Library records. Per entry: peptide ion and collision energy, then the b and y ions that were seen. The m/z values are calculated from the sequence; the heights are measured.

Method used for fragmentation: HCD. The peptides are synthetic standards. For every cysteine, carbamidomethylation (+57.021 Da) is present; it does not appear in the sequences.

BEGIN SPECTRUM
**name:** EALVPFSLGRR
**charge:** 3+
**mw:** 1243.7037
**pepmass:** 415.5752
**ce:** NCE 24
mz,height,annotation
175.12,11,y1
201.09,15,b2
251.17,1,y4 2+
294.68,8,y5 2+
314.17,8,b3
368.22,16,y6 2+
388.24,2,y3
413.24,1,b4
416.74,1000,y7 2+
466.28,107,y8 2+
501.33,1,y4
522.82,97,y9 2+
558.34,18,y10 2+
588.36,9,y5
735.43,4,y6
832.48,4,y7
END SPECTRUM

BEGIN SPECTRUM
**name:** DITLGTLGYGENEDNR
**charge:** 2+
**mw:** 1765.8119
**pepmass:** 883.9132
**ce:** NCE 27
mz,height,annotation
175.12,23,y1
229.12,115,b2
289.16,139,y2
330.17,218,b3
404.19,49,y3
443.25,35,b4
500.27,46,b5
533.23,27,y4
583.76,23,y10 2+
601.32,67,b6
634.28,16,y11 2+
647.27,82,y5
662.79,23,y12 2+
714.40,24,b7
719.33,54,y13 2+
769.86,48,y14 2+
771.42,22,b8
776.32,48,y6
833.34,378,y7
996.40,257,y8
1053.42,1000,y9
1166.51,296,y10
1267.55,186,y11
1324.58,547,y12
1437.66,90,y13
1538.71,46,y14
END SPECTRUM

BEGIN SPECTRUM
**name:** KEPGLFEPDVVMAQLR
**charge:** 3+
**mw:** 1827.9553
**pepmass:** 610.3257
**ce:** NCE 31
mz,height,annotation
175.12,75,y1
258.14,39,b2
288.20,39,y2
309.67,44,y5 2+
416.26,125,y3
487.30,521,y4
514.78,123,y9 2+
525.30,138,b5
556.78,18,b10 2+
618.34,1000,y5
672.37,126,b6
717.41,583,y6
801.41,287,b7
816.48,176,y7
931.50,126,y8
1013.49,293,b9
1028.56,234,y9
1112.56,255,b10
1211.63,69,b11
END SPECTRUM

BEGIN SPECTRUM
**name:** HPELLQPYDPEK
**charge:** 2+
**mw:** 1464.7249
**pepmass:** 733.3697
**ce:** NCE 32
mz,height,annotation
147.11,161,y1
235.12,423,b2
276.16,78,y2
359.70,9,b6 2+
364.16,32,b3
373.21,1000,y3
477.25,56,b4
488.24,96,y4
590.33,85,b5
595.80,4,b10 2+
651.30,20,y5
664.84,125,y11 2+
718.39,200,b6
748.35,420,y6
815.44,8,b7
876.41,43,y7
978.50,23,b8
989.49,78,y8
1093.53,136,b9
1102.58,94,y9
1231.62,108,y10
1319.63,14,b11
1328.67,139,y11
END SPECTRUM

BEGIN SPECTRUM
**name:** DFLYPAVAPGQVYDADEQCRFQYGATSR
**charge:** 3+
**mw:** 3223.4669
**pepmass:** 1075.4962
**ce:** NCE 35
mz,height,annotation
175.12,64,y1
262.15,17,y2
263.10,1000,b2
363.20,17,y3
376.19,418,b3
434.24,10,y4
491.26,35,y5
539.25,24,b4
543.28,3,y9 2+
636.30,6,b5
654.32,29,y6
687.32,22,y11 2+
707.34,8,b6
751.84,143,y12 2+
782.38,21,y7
806.41,4,b7
809.36,14,y13 2+
844.88,236,y14 2+
902.39,32,y15 2+
929.45,35,y8
983.92,49,y16 2+
1033.46,39,y17 2+
1097.48,13,y18 2+
1126.00,47,y19 2+
1174.52,365,y20 2+
1210.04,166,y21 2+
1259.57,50,y22 2+
1295.09,54,y23 2+
1343.62,448,y24 2+
1373.64,13,y11
1425.15,27,y25 2+
1482.17,5,b26 2+
1502.68,30,y12
1688.74,17,y14
END SPECTRUM

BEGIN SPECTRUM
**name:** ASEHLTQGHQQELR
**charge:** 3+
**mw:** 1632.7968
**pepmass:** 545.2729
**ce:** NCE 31
mz,height,annotation
159.08,73,b2
175.12,41,y1
288.20,91,y2
405.71,34,y6 2+
417.25,12,y3
425.18,41,b4
434.23,207,y7 2+
481.23,33,b9 2+
498.25,18,y8 2+
538.26,24,b5
545.26,1000,b10 2+
548.78,105,y9 2+
605.32,129,y10 2+
609.29,28,b11 2+
673.36,113,y5
673.85,83,y11 2+
730.35,13,b13 2+
738.37,23,y12 2+
781.89,15,y13 2+
824.39,24,b8
867.44,38,y7
961.45,14,b9
1096.55,29,y9
END SPECTRUM

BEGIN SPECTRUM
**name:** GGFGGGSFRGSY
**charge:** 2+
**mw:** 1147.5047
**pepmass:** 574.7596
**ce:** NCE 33
mz,height,annotation
115.05,22,b2
182.08,75,y1
262.12,85,b3
269.11,16,y2
319.14,47,b4
326.13,8,y3
358.67,6,y6 2+
376.16,9,b5
387.18,11,y7 2+
415.69,6,y8 2+
444.20,10,y9 2+
482.24,37,y4
484.22,11,b11 2+
517.74,18,y10 2+
546.25,6,y11 2+
629.30,88,y5
716.34,115,y6
773.36,216,y7
823.38,19,b9
830.38,482,y8
880.41,10,b10
887.40,1000,y9
967.44,19,b11
1034.47,20,y10
END SPECTRUM

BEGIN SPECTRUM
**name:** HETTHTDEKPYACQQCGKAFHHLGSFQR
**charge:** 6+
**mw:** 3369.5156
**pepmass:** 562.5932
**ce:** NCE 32
mz,height,annotation
175.12,116,y1
235.11,16,b4 2+
267.11,160,b2
303.18,19,y2
303.64,145,b5 2+
354.16,55,b6 2+
368.16,32,b3
392.85,44,b10 3+
411.67,99,b7 2+
422.72,347,y7 2+
447.20,47,b11 3+
450.25,53,y3
469.20,108,b4
470.88,50,b12 3+
476.19,94,b8 2+
491.25,67,y8 2+
524.22,90,b13 3+
537.28,446,y4
540.24,148,b9 2+
564.79,33,y9 2+
566.91,86,b14 3+
588.77,16,b10 2+
594.30,1000,y5
600.31,129,y10 2+
606.26,41,b5
609.60,61,b15 3+
654.31,101,y16 3+
664.35,48,y11 2+
670.30,43,b11 2+
677.98,137,y17 3+
692.87,120,y12 2+
705.82,54,b12 2+
707.38,450,y6
732.34,63,y18 3+
748.33,30,b19 3+
764.69,116,y19 3+
772.88,100,y13 2+
797.35,40,b20 3+
822.34,34,b7
843.03,23,b21 3+
844.44,87,y7
951.38,22,b8
981.50,33,y8
1016.47,18,y17 2+
END SPECTRUM

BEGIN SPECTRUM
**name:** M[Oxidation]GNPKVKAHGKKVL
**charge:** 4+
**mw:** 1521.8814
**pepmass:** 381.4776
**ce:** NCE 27
mz,height,annotation
132.10,496,y1
205.06,47,b2
231.17,125,y2
272.69,147,y5 2+
319.11,36,b3
327.22,249,y9 3+
341.22,137,y6 2+
359.27,74,y3
369.92,30,y10 3+
376.74,157,y7 2+
402.27,1000,y11 3+
421.73,104,b8 2+
431.58,66,b12 3+
440.28,185,y12 3+
440.79,423,y8 2+
459.29,857,y13 3+
487.36,41,y4
490.32,728,y9 2+
544.38,188,y5
554.37,92,y10 2+
602.90,283,y11 2+
681.44,56,y6
752.48,54,y7
END SPECTRUM

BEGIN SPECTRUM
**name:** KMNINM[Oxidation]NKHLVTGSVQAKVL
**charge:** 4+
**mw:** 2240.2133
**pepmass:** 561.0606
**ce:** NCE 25
mz,height,annotation
132.10,473,y1
231.17,169,y2
279.68,181,y5 2+
329.22,153,y6 2+
359.27,149,y3
414.21,129,b10 3+
430.30,547,y4
447.24,302,b11 3+
451.77,126,y9 2+
480.92,187,b12 3+
495.75,50,b8 2+
499.93,65,b13 3+
528.94,334,b14 3+
558.36,1000,y5
561.96,859,b15 3+
564.28,197,b9 2+
604.65,259,b16 3+
620.82,349,b10 2+
628.33,83,b17 3+
657.43,139,y6
670.35,399,b11 2+
671.02,135,b18 3+
704.05,335,b19 3+
705.05,194,y19 3+
720.88,108,b12 2+
744.46,63,y7
749.39,126,b13 2+
792.90,751,b14 2+
801.48,179,y8
842.44,209,b15 2+
902.53,260,y9
906.47,83,b16 2+
941.98,172,b17 2+
END SPECTRUM

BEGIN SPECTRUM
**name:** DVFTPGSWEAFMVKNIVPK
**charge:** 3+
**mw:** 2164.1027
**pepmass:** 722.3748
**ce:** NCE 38
mz,height,annotation
147.11,206,y1
215.10,452,b2
244.17,1000,y2
343.23,77,y3
362.17,104,b3
463.22,36,b4
570.36,44,y5
698.46,51,y6
797.52,52,y7
803.43,68,y14 2+
851.95,39,y15 2+
928.56,53,y8
1075.63,50,y9
1146.67,63,y10
1275.71,16,y11
END SPECTRUM

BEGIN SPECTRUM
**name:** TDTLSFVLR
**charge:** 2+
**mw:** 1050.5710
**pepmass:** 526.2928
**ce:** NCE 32
mz,height,annotation
175.12,123,y1
217.08,406,b2
267.67,4,y4 2+
288.20,68,y2
311.19,4,y5 2+
318.13,200,b3
387.27,88,y3
431.21,14,b4
518.25,9,b5
534.34,234,y4
621.37,1000,y5
734.46,325,y6
835.50,443,y7
950.53,71,y8
END SPECTRUM

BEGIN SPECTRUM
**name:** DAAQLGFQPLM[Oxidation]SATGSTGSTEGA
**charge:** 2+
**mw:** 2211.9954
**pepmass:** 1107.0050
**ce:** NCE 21
mz,height,annotation
258.11,139,b3
377.17,100,y4
386.17,247,b4
499.25,419,b5
521.22,135,y6
622.27,137,y7
703.34,420,b7
766.32,226,y9
831.40,1000,b8
867.37,161,y10
1025.44,385,y12
1172.47,174,y13
1188.57,207,b11
1346.64,259,b13
1382.61,839,y15
1510.67,134,y16
1714.76,118,y18
1827.84,111,y19
END SPECTRUM